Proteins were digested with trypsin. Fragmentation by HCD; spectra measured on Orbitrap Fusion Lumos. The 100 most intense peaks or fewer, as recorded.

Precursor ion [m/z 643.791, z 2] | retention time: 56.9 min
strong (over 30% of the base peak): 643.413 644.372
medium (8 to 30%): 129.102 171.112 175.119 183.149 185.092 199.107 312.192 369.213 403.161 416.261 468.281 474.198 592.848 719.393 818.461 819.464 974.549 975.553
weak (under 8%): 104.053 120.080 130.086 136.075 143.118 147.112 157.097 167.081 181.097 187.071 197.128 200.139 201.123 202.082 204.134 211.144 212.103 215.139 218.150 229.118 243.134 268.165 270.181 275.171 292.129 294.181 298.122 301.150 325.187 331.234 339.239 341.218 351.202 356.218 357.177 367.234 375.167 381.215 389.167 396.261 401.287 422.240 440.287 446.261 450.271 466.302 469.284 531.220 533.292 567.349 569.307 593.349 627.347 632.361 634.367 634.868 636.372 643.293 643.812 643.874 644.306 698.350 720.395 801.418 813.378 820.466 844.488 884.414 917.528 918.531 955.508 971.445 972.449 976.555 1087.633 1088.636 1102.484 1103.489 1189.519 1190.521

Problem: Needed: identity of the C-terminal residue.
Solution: K, that is, lysine.

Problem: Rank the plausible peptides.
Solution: P(+15.99)AMSADEFFAGK (fairly high, 85%) / PAM(+15.99)SADEFFAGK (very low, 10%)
The site of the modification is ambiguous.

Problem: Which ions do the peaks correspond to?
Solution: 104.053 is M immonium, 120.080 is F immonium, 129.102 is y1-H2O+, 130.086 is y1-NH3+, 147.112 is y1+, 157.097 is a2+, 167.081 is b2-H2O+, 185.092 is b2+, 204.134 is y2+, 275.171 is y3+, 298.122 is b3-H2O+, 375.167 is a4+, 403.161 is b4+, 422.240 is y4+, 474.198 is b5+, 569.307 is y5+, 698.350 is y6+, 813.378 is y7+, 884.414 is y8+, 971.445 is y9+, 972.449 is y9+ isotope, 1102.484 is y10+, 1103.489 is y10+ isotope

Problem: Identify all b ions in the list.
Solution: b2, b4 and b5.

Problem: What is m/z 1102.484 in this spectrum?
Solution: The annotation at m/z 1102.484 is y10+, which stands for the last 10 residues (MSADEFFAGK), charge 1+.

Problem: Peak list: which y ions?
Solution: y1, y2, y3, y4, y5, y6, y7, y8, y9 and y10.

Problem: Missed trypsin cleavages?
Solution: Zero missed sites.